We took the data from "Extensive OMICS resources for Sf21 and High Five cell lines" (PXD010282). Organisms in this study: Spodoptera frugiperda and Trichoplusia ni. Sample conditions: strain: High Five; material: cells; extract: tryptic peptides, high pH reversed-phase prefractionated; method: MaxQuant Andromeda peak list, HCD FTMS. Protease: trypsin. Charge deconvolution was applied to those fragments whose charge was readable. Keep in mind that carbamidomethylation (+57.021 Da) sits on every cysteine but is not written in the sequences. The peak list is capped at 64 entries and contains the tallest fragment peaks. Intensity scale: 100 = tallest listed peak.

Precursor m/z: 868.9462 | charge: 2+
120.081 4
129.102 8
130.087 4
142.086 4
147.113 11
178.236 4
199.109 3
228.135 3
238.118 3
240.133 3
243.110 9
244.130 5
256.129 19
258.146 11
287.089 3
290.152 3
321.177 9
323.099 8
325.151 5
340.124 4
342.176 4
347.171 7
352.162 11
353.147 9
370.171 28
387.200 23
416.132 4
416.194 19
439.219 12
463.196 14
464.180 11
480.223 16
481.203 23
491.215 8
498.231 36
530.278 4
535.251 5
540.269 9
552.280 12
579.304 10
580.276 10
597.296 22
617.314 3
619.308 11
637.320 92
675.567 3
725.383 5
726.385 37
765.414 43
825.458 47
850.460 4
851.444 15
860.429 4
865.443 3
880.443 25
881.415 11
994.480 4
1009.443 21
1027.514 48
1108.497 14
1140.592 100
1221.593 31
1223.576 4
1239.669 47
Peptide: (+27.99)-LNNQVLFDKPTYEK
Match probability: 75%
Neutral mass: 1735.878 Da
Fragment annotation: 147.113 = y1, 439.219 = y3, 540.269 = y4, 637.320 = y5, 765.414 = y6, 880.443 = y7, 1027.514 = y8, 1140.592 = y9, 1239.669 = y10, 142.086 = b1, 256.129 = b2, 370.171 = b3, 498.231 = b4, 597.296 = b5, 129.102 = y1-H2O, 130.087 = y1-NH3, 258.146 = y2-H2O, 619.308 = y5-H2O, 238.118 = b2-H2O, 352.162 = b3-H2O, 353.147 = b3-NH3, 480.223 = b4-H2O, 481.203 = b4-NH3, 580.276 = b5-NH3, 228.135 = a2, 342.176 = a3, 860.429 = precursor-NH3^2, 199.109 = internal PT, 243.110 = internal NQ, 244.130 = internal DK, 491.215 = internal PTYE, 120.081 = immonium F